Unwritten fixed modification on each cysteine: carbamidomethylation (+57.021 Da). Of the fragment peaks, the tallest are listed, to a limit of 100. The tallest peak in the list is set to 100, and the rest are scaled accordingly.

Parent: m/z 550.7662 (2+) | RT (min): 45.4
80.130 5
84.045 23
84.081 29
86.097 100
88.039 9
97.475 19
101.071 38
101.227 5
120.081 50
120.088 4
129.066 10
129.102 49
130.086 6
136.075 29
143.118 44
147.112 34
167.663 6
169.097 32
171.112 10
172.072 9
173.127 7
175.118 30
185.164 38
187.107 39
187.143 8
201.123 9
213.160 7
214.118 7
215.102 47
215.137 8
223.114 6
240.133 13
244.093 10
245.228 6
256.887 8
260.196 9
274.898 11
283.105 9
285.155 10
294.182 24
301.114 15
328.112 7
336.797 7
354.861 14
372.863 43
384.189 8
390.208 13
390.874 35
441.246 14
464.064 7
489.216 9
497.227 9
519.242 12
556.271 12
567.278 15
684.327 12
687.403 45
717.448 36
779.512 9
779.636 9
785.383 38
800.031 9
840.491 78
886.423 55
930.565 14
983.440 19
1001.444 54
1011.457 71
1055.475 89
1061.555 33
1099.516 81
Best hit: VDTTQDFFK
Match probability: 0.99
Modifications: none | Mass error: -0.7 ppm | Matched intensity: 33% | Cleavages seen: 8 of 8 | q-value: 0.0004 | From protein: asparagine--tRNA ligase (GSPATT00017883001, A0DKI6) | Organism: Paramecium tetraurelia | Stretches of unproven order: none
Ions assigned:
147.112,y1
294.182,y2
441.246,y3
556.271,y4
684.327,y5
785.383,y6
886.423,y7
1001.444,y8
215.102,b2
129.102,y1-H2O
130.086,y1-NH3
384.189,y6-H2O++
983.440,y8-H2O
187.107,a2
84.045,Imm-Q-NH3
84.081,Imm-K-NH3
88.039,Imm-D
101.071,Imm-Q
120.081,Imm-F

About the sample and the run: The material is from Paramecium tetraurelia. The enzyme used for digestion was trypsin. Data acquired on timsTOF Pro 2.